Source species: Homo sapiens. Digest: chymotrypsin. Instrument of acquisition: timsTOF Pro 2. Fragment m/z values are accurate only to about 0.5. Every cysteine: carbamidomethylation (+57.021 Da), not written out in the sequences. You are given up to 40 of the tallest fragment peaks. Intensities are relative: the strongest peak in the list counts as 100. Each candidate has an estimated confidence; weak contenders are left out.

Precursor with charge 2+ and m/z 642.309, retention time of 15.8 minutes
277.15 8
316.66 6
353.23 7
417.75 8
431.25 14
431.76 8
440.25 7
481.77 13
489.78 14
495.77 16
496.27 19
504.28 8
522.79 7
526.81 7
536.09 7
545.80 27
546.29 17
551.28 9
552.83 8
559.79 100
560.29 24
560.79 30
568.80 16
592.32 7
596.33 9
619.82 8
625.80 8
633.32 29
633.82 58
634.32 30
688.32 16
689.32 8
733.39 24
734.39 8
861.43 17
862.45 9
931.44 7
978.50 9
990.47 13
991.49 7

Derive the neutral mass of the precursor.
The calculation (m/z − 1.00728) × 2 returns 1282.603 Da.

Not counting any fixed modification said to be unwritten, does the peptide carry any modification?
Yes. Modification list: cyclisation to pyroglutamate on the N-terminus.

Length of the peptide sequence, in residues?
Peptide length = 10 residues.

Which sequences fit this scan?
* [-17.0265]-QQISRHQEQF, probability 99%

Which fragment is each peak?
559.79 = b9++ | 633.32 = precursor-H2O++ | 733.39 = b6+ | 861.43 = b7+ | 495.77 = b8++ | 688.32 = y5+ | 431.25 = b7++ | 990.47 = b8+ | 551.28 = y4+ | 596.33 = b5+ | 862.45 = b7+ isotope | 734.39 = b6+ isotope | 689.32 = y5+ isotope | 277.15 = y2-NH3+ | 522.79 = y8++ | 353.23 = b3+ | 991.49 = b8+ isotope | 931.44 = y7+ | 440.25 = b4+